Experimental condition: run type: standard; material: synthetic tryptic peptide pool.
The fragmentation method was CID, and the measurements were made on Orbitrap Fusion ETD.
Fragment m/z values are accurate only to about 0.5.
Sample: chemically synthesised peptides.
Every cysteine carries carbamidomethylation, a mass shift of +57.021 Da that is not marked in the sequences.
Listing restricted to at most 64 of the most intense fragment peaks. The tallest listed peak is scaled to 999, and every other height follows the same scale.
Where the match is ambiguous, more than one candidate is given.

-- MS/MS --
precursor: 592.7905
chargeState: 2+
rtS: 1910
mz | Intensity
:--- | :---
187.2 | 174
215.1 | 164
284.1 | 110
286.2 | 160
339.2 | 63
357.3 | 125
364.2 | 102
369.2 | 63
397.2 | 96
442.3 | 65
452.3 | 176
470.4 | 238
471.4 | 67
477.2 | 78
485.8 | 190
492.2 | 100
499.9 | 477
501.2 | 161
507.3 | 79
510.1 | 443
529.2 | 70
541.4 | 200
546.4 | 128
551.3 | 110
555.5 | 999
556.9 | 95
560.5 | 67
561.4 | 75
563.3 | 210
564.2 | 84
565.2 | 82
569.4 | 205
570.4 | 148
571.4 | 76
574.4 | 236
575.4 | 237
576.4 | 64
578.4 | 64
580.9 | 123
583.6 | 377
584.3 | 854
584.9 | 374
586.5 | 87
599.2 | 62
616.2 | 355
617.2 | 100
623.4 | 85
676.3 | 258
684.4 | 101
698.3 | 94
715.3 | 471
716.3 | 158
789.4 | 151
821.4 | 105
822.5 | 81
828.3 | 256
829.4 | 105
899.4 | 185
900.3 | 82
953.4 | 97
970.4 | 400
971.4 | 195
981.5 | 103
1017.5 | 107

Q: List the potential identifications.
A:
* TLAALVDHCQG [0.99]

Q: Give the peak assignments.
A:
y3 364.2
y4 501.2
y5 616.2
y6 715.3
y7 828.3
y8 899.4
y9 970.4
y9++ 485.8
b2 215.1
b3 286.2
b4 357.3
b5 470.4
b6 569.4
b7 684.4
b8 821.4
b9 981.5
b10++ 555.5
y5-NH3 599.2
y6-NH3 698.3
y9-NH3 953.4
b4-H2O 339.2
b5-H2O 452.3
b6-H2O 551.3
a2 187.2
a5 442.3
prec-H2O++ 583.6
b5 isotope 471.4
y5 isotope 617.2
y6 isotope 716.3
y7 isotope 829.4
y8 isotope 900.3
y9 isotope 971.4

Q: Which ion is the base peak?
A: Peak at m/z 555.5, assigned b10++: the first 10 residues (TLAALVDHCQ), charge 2+.